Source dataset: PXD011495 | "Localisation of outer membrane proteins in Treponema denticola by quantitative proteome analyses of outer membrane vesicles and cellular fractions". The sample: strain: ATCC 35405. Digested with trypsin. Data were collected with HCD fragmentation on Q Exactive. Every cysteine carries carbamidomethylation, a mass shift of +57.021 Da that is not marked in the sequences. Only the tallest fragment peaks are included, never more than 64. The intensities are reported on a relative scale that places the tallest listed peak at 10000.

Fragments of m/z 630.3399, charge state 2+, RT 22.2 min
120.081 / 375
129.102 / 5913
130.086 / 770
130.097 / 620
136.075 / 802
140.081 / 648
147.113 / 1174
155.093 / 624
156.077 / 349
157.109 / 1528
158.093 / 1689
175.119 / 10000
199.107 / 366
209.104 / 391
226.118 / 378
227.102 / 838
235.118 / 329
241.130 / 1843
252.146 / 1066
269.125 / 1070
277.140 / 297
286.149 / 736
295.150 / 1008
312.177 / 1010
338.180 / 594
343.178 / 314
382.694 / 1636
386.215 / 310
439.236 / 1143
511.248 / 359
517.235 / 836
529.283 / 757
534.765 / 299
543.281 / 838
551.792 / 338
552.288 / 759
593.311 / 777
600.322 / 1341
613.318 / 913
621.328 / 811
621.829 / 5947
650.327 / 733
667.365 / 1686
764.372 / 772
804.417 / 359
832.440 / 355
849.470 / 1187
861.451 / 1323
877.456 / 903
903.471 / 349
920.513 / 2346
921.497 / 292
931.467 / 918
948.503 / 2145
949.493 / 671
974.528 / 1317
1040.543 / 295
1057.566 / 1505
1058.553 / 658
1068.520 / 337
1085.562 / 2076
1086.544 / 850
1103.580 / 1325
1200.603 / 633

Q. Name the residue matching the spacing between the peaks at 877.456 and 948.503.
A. Measured gap 71.047 versus residue mass 71.037: a match to alanine (A).

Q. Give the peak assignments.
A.
y1	175.119
y2	312.177
y6	667.365
y7	804.417
y8	861.451
y9	974.528
y10	1103.580
y10(2+)	552.288
b2	286.149
b5	593.311
b6	650.327
b7	764.372
b7(2+)	382.694
b8	877.456
b8(2+)	439.236
b9	948.503
b10	1085.562
b10(2+)	543.281
y1-H2O	157.109
y1-NH3	158.093
y2-NH3	295.150
y10-NH3	1086.544
b2-NH3	269.125
b9-NH3	931.467
b10-NH3	1068.520
b10-NH3(2+)	534.765
a8	849.470
a10	1057.566
p-H2O(2+)	621.328
p-NH3(2+)	621.829
int(AH)	209.104

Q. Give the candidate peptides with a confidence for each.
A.
1) REIGHGNLAHR, firm

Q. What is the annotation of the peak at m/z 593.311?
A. The signal at m/z 593.311 is annotated b5: the first 5 residues (REIGH), charge 1+.

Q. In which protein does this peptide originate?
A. Polyribonucleotide nucleotidyltransferase (pnp, Q73NW1), residues 397 to 407.

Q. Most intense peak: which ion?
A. m/z 175.119 = y1; the last residue (R), charge 1+.

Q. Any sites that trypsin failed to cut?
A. The number of missed sites is 1: after R1.